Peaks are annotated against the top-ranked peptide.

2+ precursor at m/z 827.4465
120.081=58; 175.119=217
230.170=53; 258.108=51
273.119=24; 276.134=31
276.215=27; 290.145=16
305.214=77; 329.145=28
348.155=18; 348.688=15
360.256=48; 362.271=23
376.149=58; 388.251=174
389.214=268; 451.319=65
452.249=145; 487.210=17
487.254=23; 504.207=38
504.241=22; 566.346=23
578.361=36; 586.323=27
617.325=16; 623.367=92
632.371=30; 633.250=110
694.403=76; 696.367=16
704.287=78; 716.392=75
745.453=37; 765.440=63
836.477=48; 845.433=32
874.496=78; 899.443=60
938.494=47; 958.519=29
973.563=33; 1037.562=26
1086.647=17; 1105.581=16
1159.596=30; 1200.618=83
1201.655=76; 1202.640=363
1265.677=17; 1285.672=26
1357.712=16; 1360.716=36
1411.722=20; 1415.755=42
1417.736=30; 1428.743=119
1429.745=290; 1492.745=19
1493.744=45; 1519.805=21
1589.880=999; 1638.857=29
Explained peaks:
120.081: F immonium
175.119: y1
273.119: y2-NH3
290.145: y2
305.214: cleaved tag
389.214: y3
452.249: b1
487.210: y4-NH3
487.254: PFLE internal
504.241: y4
586.323: PFLEV internal
617.325: y5
632.371: b3-CH4SO
696.367: b3
716.392: y6
745.453: b4-CH4SO
845.433: y7
874.496: b5-CH4SO
938.494: b5
958.519: y8
973.563: b6-CH4SO
1037.562: b6
1086.647: b7-CH4SO
1105.581: y9
1202.640: y10
1265.677: b8
Proposed peptide: (+304.21)-M(+15.99)PFLEVIDVDR
Chance of being right: 0.99
Mods: a TMTpro tag on the N-terminus and oxidation on M1
Chemical formula: C68[13C]7H121N15[15N]2O22S
Monoisotopic mass: 1652.8768 Da
Explained intensity: 36%
Source protein: Leucine-rich repeat-containing protein 10 (Lrrc10, Q8K3W2)
Order not fixed by the main ion series: none

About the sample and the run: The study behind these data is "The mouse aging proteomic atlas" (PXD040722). This sample is of Mus musculus origin. Tissue pulverised in liquid nitrogen; whole-tissue lysate in Laemmli buffer or low-soluble fraction after SDS/water washes; S-Trap trypsin digestion, TMT16plex labelling, high-pH RP fractionation; nano-LC C18 on Orbitrap Fusion Lumos, positive DDA. Conditions of this sample: strain: C57BL/6J; genotype: wild type; mixed in run: ages 6, 15, 24 and 30 months. Protease for the digest: trypsin. Source instrument: Orbitrap Fusion Lumos.